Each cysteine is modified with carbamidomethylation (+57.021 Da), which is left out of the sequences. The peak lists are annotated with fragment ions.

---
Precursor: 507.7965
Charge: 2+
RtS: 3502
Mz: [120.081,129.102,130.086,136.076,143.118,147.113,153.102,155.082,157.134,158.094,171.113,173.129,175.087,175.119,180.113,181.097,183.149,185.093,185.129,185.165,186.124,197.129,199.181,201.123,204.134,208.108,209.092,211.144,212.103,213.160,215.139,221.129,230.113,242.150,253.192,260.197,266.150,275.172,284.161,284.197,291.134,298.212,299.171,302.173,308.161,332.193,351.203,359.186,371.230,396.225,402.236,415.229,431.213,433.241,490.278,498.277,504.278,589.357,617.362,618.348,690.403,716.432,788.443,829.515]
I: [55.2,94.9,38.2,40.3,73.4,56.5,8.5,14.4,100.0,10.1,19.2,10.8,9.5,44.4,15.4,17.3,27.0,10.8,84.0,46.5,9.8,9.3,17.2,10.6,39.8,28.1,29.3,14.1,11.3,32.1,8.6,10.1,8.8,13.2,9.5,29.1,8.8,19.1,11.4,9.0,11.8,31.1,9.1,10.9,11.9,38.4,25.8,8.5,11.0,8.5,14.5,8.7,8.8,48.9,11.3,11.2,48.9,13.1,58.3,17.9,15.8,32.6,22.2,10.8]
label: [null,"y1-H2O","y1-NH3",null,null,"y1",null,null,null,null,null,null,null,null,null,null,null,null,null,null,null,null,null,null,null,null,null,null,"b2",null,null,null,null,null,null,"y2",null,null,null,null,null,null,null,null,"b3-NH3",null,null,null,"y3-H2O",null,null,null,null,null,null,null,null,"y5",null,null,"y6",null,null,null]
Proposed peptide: NPLTSIEIK
Probability: 0.90
Mods: none
Theoretical neutral mass: 1013.5757 Da
Precursor mass error: +2.7 ppm
Bonds covered: 5 of 8
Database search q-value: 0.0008
Protein match: ABC transporter, ATP-binding/permease protein (TDE_0372, Q73QS1)
Location: 315-323
Species: Treponema denticola

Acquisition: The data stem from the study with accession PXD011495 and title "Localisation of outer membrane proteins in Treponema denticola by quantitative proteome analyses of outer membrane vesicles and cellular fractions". Taxon: Treponema denticola ATCC 35405. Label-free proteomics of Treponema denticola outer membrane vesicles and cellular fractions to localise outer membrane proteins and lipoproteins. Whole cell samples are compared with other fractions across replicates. Conditions of this sample: strain: ATCC 35405. Proteolytic enzyme: trypsin. Acquired on Q Exactive.